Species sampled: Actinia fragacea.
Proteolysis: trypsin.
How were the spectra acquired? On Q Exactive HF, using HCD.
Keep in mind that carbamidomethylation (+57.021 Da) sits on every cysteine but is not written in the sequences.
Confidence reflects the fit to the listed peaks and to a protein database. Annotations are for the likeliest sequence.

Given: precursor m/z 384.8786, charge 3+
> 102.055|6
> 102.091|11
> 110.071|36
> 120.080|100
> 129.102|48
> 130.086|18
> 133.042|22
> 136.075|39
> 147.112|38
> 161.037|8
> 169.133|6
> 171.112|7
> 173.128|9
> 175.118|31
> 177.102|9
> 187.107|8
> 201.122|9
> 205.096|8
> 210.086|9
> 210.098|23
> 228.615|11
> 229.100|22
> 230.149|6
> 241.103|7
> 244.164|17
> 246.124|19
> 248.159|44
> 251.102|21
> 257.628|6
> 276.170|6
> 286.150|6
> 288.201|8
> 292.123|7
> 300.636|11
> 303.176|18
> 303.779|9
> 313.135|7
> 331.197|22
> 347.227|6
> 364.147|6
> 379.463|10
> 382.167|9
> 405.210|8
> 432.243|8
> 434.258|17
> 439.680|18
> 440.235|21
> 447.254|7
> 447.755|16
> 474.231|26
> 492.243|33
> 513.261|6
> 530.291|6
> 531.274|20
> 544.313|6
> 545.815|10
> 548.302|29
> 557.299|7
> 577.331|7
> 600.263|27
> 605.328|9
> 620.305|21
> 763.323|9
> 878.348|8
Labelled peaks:
147.11: y1 +K
248.16: y2 +T
347.23: y3 +V
434.26: y4 +S
548.30: y5 +N
331.20: y6^2 +I
276.17: b2 +KF
405.21: b3 +E
492.24: b4 +S
605.33: b5 +I
129.10: y1-H2O
130.09: y1-NH3
230.15: y2-H2O
530.29: y5-H2O
531.27: y5-NH3
474.23: b4-H2O
577.33: a5
364.15: int(FES)
102.06: imm E
120.08: imm F
Possible identities:
1. KFESINSVTK 99%
Theoretical neutral mass: 1151.6186 Da
Precursor error: -4.0 ppm
Matched intensity: 44%
Backbone bonds with an ion: 8 of 9
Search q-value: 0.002
From protein: Actin-related protein 3 (LOC116306201, A0A6P8J1Y2)
Protein positions: 255-264
Order not shown by the fragments: K1-F2